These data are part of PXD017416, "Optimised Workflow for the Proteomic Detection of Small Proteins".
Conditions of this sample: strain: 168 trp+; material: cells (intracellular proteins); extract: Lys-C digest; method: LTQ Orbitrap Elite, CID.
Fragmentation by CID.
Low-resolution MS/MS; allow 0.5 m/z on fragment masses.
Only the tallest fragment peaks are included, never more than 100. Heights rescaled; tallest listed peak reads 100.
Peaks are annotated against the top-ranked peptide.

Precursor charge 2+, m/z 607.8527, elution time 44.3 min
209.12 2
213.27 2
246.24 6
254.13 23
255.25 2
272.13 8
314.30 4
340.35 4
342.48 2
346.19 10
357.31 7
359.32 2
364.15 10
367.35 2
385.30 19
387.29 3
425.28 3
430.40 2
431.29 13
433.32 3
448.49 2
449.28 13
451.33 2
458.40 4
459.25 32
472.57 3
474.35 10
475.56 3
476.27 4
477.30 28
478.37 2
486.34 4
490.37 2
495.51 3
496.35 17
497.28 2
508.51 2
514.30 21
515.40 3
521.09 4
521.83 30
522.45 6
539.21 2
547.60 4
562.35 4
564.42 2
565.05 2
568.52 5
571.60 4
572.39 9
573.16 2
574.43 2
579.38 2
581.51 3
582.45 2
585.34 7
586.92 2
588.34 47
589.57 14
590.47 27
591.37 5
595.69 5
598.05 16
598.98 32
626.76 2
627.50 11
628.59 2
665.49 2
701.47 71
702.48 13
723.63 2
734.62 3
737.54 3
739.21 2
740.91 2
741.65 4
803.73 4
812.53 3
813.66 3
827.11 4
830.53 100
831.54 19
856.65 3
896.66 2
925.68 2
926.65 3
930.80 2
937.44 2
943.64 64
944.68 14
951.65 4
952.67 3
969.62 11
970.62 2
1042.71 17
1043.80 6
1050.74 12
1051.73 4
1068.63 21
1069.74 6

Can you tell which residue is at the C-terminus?
Lysine, symbol K.

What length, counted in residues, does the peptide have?
A total of 11 residues.

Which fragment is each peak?
830.53 (y7), 701.47 (y6), 943.64 (y8), 588.34 (y5), 598.98 (prec-H2O^2), 521.83 (y9^2), 254.13 (b3-H2O), 1068.63 (b10), 514.30 (b5), 385.30 (b4), 831.54 (y7 isotope), 496.35 (b5-H2O), 1042.71 (y9), 944.68 (y8 isotope), 702.48 (y6 isotope), 969.62 (b9), 627.50 (b6), 474.35 (y4), 572.39 (y10^2), 272.13 (b3), 357.31 (a4), 1069.74 (b10 isotope), 246.24 (y2), 1043.80 (y9 isotope), 486.34 (a5), 951.65 (b9-H2O), 812.53 (y7-H2O), 926.65 (y8-NH3), 856.65 (b8), 515.40 (b5 isotope), 359.32 (y3), 367.35 (b4-H2O), 970.62 (b9 isotope), 497.28 (b5-H2O isotope), 628.59 (b6 isotope)

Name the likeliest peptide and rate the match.
1. ATVLELNDLVK: 0.99

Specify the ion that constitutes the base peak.
m/z 830.53 is assigned as y7, that is, the last 7 residues (ELNDLVK), charge 1+.

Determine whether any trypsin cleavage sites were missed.
None present.

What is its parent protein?
Large ribosomal subunit protein bL12 (rplL, P02394), residues 15 to 25.

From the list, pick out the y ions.
y2, y3, y4, y5, y6, y7, y8, y9 and y10.